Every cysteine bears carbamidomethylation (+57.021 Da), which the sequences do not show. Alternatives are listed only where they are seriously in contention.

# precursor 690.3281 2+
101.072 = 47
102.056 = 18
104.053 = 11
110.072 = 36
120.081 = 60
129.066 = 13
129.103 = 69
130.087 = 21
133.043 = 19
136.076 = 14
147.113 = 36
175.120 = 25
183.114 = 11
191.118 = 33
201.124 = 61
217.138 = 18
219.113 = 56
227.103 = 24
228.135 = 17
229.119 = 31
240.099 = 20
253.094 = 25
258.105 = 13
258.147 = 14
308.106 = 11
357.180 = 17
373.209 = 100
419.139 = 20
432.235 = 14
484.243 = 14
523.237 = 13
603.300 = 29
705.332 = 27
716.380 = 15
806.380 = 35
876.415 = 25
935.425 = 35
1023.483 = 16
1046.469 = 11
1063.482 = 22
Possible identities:
#1 VEQFCITEPEK (very strong)
Modifications: only the fixed ones
Molecular formula: C60H94N14O21S
Theoretical neutral mass: 1378.6439 Da
Mass error: -1.6 ppm
Matched intensity: 54%
Bonds covered: 7 of 10
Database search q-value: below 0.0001
From protein: Serine--tRNA ligase, cytoplasmic (NCU01443, Q7RWF9)
Measured neutral mass: 1378.642 Da
Order not fixed by the main ion series: V1-E2, T7-E8, P9-E10
Assignments:
- Imm-Q, 101.07
- Imm-E, 102.06
- Imm-F, 120.08
- y1-H2O, 129.10
- y1-NH3, 130.09
- Imm-C(cam), 133.04
- y1, 147.11
- a2, 201.12
- b2, 229.12
- y2-H2O, 258.15
- b3, 357.18
- y3, 373.21
- y4-H2O, 484.24
- y5, 603.30
- y6, 716.38
- y7, 876.42
- y8, 1023.48

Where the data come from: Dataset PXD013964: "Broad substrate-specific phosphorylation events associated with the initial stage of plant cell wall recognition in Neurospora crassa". Material from Neurospora crassa was analysed. Sample details: strain: FGSC 2489; genotype: wild type; medium: Vogel's salts, pre-grown on 2% sucrose; treatment: D-galacturonic acid + L-rhamnose; dose: 1 mM each; time: 2 minute. The proteins were cleaved with trypsin. The peptides were measured on Q Exactive.